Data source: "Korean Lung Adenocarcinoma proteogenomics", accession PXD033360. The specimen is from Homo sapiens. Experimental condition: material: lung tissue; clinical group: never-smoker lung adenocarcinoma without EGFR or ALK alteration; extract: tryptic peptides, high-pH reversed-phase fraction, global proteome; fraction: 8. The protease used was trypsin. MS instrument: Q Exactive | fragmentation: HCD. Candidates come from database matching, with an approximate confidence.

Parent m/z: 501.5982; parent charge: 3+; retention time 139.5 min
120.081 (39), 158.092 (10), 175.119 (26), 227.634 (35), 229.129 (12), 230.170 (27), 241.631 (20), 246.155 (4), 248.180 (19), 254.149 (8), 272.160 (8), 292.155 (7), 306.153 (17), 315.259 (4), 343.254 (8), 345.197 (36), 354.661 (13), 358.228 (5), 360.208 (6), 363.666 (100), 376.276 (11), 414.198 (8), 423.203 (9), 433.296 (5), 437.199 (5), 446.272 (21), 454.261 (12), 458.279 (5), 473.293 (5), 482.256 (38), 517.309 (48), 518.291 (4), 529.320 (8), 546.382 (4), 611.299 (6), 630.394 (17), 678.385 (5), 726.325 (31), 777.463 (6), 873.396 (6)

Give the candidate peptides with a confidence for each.
[+229.1629]-DHEDFLASLAR
Certainty: 0.99

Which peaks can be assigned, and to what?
[(363.666, "b4^2"), (517.309, "y5"), (120.081, "imm. F"), (482.256, "b2"), (345.197, "b1"), (726.325, "b4"), (230.170, "intact tag"), (175.119, "y1"), (446.272, "y4"), (241.631, "b2^2"), (630.394, "y6"), (306.153, "b3^2"), (354.661, "b4-H2O^2"), (229.129, "y2-NH3"), (454.261, "a2"), (158.092, "y1-NH3"), (254.149, "int LAS-H2O"), (272.160, "int LAS"), (777.463, "y7"), (873.396, "b5"), (611.299, "b3"), (437.199, "b5^2"), (246.155, "y2")]

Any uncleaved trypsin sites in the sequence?
No, none.

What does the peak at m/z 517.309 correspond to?
The peak at m/z 517.309 is the ion y5, which here means the last 5 residues (ASLAR), charge 1+.

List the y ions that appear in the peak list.
y1, y2, y4, y5, y6 and y7.